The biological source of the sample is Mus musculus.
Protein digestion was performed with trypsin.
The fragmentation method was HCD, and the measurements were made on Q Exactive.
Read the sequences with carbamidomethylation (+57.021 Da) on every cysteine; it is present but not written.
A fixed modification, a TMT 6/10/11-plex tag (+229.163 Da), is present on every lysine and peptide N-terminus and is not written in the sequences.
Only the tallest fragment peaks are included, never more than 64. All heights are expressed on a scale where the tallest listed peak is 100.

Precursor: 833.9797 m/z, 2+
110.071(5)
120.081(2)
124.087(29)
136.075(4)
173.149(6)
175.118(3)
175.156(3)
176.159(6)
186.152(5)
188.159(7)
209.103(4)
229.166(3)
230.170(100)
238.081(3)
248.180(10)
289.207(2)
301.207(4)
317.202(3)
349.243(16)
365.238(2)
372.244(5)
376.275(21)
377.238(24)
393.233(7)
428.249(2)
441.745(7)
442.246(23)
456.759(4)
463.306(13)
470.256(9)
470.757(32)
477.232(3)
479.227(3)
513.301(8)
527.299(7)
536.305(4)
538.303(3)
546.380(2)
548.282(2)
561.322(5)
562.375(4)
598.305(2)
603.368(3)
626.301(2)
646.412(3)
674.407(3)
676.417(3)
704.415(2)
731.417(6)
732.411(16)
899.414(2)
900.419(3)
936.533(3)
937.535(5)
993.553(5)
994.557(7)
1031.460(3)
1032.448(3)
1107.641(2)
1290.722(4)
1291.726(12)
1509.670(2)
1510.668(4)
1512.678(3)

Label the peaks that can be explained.
immonium F: 120.081
immonium Y: 136.075
intact tag: 230.170
a_1: 349.243
y_1: 376.275
b_1: 377.238
y_2: 463.306
b_3: 561.322
y_3: 562.375
a_4: 646.412
b_4: 674.407
y_4: 676.417
y_6: 936.533
y_7: 993.553
y_10: 1290.722

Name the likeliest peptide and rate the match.
FPSLGPYNVSK - 99%

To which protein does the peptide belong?
Dehydrogenase/reductase SDR family member 4 (Dhrs4, Q99LB2), residues 177 to 187.